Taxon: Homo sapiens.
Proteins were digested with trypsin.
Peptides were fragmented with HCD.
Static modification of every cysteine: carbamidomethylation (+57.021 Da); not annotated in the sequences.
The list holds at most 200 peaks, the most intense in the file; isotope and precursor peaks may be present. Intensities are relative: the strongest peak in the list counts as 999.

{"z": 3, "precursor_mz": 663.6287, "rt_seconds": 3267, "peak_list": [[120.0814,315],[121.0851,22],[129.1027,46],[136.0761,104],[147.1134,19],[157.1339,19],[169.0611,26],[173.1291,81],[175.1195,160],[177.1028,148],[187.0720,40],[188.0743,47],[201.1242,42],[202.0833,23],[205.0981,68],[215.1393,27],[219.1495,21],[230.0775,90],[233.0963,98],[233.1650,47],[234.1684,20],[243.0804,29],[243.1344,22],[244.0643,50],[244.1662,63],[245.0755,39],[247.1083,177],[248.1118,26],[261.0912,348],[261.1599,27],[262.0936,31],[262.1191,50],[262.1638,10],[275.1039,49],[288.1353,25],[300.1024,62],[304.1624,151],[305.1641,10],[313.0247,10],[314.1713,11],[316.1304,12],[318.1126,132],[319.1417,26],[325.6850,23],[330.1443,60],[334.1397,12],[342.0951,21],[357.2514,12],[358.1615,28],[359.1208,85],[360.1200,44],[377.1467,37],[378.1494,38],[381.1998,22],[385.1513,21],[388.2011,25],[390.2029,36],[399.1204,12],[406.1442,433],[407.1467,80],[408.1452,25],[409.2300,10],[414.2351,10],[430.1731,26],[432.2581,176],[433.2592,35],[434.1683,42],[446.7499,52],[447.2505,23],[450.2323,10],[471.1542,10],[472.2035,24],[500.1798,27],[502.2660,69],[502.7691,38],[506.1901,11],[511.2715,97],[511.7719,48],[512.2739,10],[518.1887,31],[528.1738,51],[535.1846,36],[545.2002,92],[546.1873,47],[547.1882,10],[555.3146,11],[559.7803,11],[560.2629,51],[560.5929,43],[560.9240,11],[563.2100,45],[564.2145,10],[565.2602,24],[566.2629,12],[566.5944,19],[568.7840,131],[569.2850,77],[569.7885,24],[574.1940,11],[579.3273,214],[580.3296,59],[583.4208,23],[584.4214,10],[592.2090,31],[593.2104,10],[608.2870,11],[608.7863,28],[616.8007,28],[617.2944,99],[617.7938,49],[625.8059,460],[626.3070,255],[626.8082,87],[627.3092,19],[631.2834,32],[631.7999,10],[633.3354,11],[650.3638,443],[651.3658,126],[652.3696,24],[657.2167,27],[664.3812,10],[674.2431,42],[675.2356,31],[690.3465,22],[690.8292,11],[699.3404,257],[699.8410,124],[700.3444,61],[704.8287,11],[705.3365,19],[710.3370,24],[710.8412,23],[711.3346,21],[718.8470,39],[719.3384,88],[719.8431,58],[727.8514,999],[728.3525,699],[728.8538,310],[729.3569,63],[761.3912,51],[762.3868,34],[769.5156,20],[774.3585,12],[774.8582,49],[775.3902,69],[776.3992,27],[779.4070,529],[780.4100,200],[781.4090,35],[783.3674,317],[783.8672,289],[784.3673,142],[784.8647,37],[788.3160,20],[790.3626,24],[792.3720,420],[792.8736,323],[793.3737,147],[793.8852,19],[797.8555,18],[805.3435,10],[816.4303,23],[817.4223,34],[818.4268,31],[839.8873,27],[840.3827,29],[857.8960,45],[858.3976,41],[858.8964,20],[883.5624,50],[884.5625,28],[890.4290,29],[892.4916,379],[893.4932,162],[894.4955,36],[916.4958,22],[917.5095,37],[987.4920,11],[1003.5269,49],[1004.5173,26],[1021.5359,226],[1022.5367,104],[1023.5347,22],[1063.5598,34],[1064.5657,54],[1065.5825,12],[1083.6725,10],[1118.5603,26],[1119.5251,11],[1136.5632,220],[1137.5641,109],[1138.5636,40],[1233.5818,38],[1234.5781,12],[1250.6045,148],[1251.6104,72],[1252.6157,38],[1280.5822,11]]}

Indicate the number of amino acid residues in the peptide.
The peptide is 16 residues long.

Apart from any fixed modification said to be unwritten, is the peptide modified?
Yes. Modification(s): cyclisation to pyroglutamate on the N-terminus.

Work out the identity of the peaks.
imm. F at 120.0814, imm. F M+1 at 121.0851, imm. Y at 136.0761, internal EG-H2O at 169.0611, y1 at 175.1195, internal GF-CO at 177.1028, internal EG at 187.0720, internal ND-CO at 202.0833, internal GF at 205.0981, internal EL-CO at 215.1393, internal ND at 230.0775, internal ME-CO at 233.0963, internal ME-H2O at 243.0804, internal EL at 243.1344, internal DE at 245.0755, a2 at 247.1083, a2 M+1 at 248.1118, internal ME at 261.0912, internal ME M+1 at 262.0936, internal FN at 262.1191, b2 at 275.1039, internal MEG-H2O at 300.1024, y2 at 304.1624, y2 M+1 at 305.1641, internal LEA at 314.1713, internal EGF-H2O at 316.1304, internal MEG at 318.1126, internal GFN at 319.1417, y5^2 at 325.6850, internal EGF at 334.1397, internal DEL at 358.1615, internal NDE at 359.1208, internal FND at 377.1467, a3 at 378.1494, y6-H2O^2 at 381.1998, y6^2 at 390.2029, b3 at 406.1442, b3 M+1 at 407.1467, y3 at 432.2581, y3 M+1 at 433.2592, internal GFND at 434.1683, y7^2 at 446.7499, y7^2 M+1 at 447.2505, internal NDEL at 472.2035, y8-H2O^2 at 502.2660, y8-H2O^2 M+1 at 502.7691, internal FNDE at 506.1901, y8^2 at 511.2715, y8^2 M+1 at 511.7719, y8^2 M+2 at 512.2739, b4 at 535.1846, y9-H2O^2 at 559.7803, a5 at 564.2145, y9^2 at 568.7840, y9^2 M+1 at 569.2850, y9^2 M+2 at 569.7885, b5-H2O at 574.1940, y4 at 579.3273, y4 M+1 at 580.3296, b5 at 592.2090, b5 M+1 at 593.2104, y10-H2O^2 at 616.8007, y10-NH3^2 at 617.2944, y10-NH3^2 M+1 at 617.7938, y10^2 at 625.8059, y10^2 M+1 at 626.3070, y10^2 M+2 at 626.8082, y10^2 M+3 at 627.3092, y5-NH3 at 633.3354, y5 at 650.3638, y5 M+1 at 651.3658, y5 M+2 at 652.3696, y11-NH3^2 at 690.8292, y11^2 at 699.3404, y11^2 M+1 at 699.8410, y11^2 M+2 at 700.3444, y12-H2O^2 at 718.8470, y12-NH3^2 at 719.3384, y12-NH3^2 M+1 at 719.8431, y12^2 at 727.8514, y12^2 M+1 at 728.3525, y12^2 M+2 at 728.8538, y12^2 M+3 at 729.3569, y6-H2O at 761.3912, y6 at 779.4070, y6 M+1 at 780.4100, y6 M+2 at 781.4090, y13-H2O^2 at 783.3674, y13-H2O^2 M+1 at 783.8672, y13-H2O^2 M+2 at 784.3673, y13-H2O^2 M+3 at 784.8647, y13^2 at 792.3720, y13^2 M+1 at 792.8736, y13^2 M+2 at 793.3737, y14^2 at 857.8960, y14^2 M+1 at 858.3976, y14^2 M+2 at 858.8964, y7 at 892.4916, y7 M+1 at 893.4932, y7 M+2 at 894.4955, y8-H2O at 1003.5269, y8-NH3 at 1004.5173, y8 at 1021.5359, y8 M+1 at 1022.5367, y8 M+2 at 1023.5347, y9-H2O at 1118.5603, y9-NH3 at 1119.5251, y9 at 1136.5632, y9 M+1 at 1137.5641, y9 M+2 at 1138.5636, y10-NH3 at 1233.5818, y10-NH3 M+1 at 1234.5781, y10 at 1250.6045, y10 M+1 at 1251.6104, y10 M+2 at 1252.6157

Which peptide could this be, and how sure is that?
(pyro)-QYMEGFNDELEAFKER
Certainty: confident

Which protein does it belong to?
Hsp90 co-chaperone Cdc37 (CDC37, Q16543), residues 247 to 262.

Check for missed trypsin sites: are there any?
Cleavage did not occur after K14; the total is 1.

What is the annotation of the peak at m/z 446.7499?
m/z 446.7499, ion y7^2, the last 7 residues (LEAFKER), charge 2+.